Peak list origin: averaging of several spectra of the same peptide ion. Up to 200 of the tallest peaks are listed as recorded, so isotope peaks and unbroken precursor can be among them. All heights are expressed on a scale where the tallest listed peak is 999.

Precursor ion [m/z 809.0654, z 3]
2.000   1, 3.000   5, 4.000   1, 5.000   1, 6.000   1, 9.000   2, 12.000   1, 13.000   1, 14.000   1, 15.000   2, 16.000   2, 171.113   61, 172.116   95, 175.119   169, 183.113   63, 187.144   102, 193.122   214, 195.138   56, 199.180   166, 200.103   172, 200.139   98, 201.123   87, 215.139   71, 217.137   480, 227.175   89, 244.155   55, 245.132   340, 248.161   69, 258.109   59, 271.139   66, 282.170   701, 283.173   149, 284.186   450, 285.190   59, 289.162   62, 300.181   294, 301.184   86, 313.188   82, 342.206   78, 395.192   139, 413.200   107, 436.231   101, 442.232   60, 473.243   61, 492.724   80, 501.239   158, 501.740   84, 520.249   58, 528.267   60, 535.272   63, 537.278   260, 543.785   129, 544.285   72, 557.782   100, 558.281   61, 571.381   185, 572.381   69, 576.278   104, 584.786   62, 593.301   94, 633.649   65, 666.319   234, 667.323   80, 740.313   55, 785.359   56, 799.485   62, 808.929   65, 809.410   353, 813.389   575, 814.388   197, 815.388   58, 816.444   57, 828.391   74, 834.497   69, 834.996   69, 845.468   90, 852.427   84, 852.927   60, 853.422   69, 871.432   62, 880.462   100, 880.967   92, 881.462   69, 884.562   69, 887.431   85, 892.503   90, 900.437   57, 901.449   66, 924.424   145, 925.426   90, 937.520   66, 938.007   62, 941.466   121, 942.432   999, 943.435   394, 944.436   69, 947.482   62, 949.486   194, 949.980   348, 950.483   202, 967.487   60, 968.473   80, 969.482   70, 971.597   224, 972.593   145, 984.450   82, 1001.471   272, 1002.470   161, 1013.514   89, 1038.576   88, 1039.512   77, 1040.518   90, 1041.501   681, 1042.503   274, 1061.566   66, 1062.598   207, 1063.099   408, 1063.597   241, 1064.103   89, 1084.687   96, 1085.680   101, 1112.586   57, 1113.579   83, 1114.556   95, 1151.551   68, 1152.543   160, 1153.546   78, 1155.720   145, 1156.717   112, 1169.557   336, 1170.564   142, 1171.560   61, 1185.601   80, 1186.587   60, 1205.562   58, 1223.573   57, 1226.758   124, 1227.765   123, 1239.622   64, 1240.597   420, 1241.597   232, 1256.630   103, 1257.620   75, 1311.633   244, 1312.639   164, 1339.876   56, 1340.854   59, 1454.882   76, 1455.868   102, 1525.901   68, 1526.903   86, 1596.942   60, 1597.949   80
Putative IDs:
  MLLDKN[+0.9840]GNNLAAQVEFETFNR (probable)
  MLLDKNGN[+0.9840]NLAAQVEFETFNR (outside chance)
Too few site-determining ions to place the modification firmly.
Modified residues: deamidation on N6; Chemical formula: C105H165N29O35S; Matched intensity: 48%; Bond coverage: 15 of 20; From protein: RNA polymerase-associated protein RapA (rapA, P60240); Order not shown by the fragments: M1-L2, L3-D4, K5-N8
Fragment matches for the first candidate:
175.12,y1
199.18,int. LL-CO
200.10,int. AQ
217.14,a2
227.18,int. LL
245.13,b2
271.14,int. AAQ
289.16,y2
342.21,int. LLD
436.23,y3
473.24,b4
492.72,b9-NH3^2
501.24,b9^2
501.74,b9^2 iso1
520.25,y4-NH3
537.28,y4
557.78,b10^2
558.28,b10^2 iso1
576.28,y9-H2O^2
584.79,b11-NH3^2
593.30,b11^2
666.32,y5
667.32,y5 iso1
813.39,y6
814.39,y6 iso1
815.39,y6 iso2
871.43,b16-H2O^2
887.43,b8
924.42,y7-H2O
925.43,y7-H2O iso1
942.43,y7
943.44,y7 iso1
944.44,y7 iso2
968.47,y17-NH3^2
984.45,b9-NH3
1001.47,b9
1002.47,b9 iso1
1041.50,y8
1042.50,y8 iso1
1114.56,b10
1151.55,y9-H2O
1169.56,y9
1170.56,y9 iso1
1171.56,y9 iso2
1185.60,b11
1186.59,b11 iso1
1223.57,y10-NH3
1240.60,y10
1241.60,y10 iso1
1256.63,b12
1257.62,b12 iso1
1311.63,y11
1312.64,y11 iso1

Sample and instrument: Taxon: Escherichia coli. The fragmentation method was HCD.